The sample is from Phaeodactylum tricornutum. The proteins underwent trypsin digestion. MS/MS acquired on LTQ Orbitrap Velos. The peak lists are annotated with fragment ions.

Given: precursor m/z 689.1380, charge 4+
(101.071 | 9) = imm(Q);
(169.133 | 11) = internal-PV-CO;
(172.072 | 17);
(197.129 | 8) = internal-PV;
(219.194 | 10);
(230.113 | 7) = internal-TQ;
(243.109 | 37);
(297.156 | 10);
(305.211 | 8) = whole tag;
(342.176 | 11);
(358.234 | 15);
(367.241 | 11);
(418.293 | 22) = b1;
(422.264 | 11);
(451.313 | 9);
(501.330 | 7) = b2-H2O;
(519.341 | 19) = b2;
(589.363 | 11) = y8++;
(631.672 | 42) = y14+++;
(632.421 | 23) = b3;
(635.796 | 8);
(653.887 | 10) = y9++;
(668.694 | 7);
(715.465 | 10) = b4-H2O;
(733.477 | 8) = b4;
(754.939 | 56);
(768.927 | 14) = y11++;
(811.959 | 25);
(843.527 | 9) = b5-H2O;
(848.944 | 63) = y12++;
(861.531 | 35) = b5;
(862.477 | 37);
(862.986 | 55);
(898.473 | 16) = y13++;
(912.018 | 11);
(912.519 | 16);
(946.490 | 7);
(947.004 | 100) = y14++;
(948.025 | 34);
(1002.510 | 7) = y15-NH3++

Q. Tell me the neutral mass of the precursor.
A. (m/z − 1.00728) × 4 = 2752.523 Da.

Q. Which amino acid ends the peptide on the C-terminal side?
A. R (arginine).

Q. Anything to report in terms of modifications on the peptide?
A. Yes, record an iTRAQ 8-plex tag on the N-terminus, carbamidomethylation on C8 and an iTRAQ 8-plex tag on K14.

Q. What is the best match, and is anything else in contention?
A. [iTRAQ8plex]-ITLTQPVC[Carbamidomethyl]TEEGEK[iTRAQ8plex]IALSR
P(correct): 99%
Alternative assignments: none

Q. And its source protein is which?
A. protein-synthesizing GTPase (PHATRDRAFT_42307, B7GB16), residues 409 to 427.

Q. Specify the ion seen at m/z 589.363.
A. The peak at m/z 589.363 comes from y8++, that is, the last 8 residues (GEKIALSR), charge 2+.

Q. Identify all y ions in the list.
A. y8, y9, y11, y12, y13 and y14.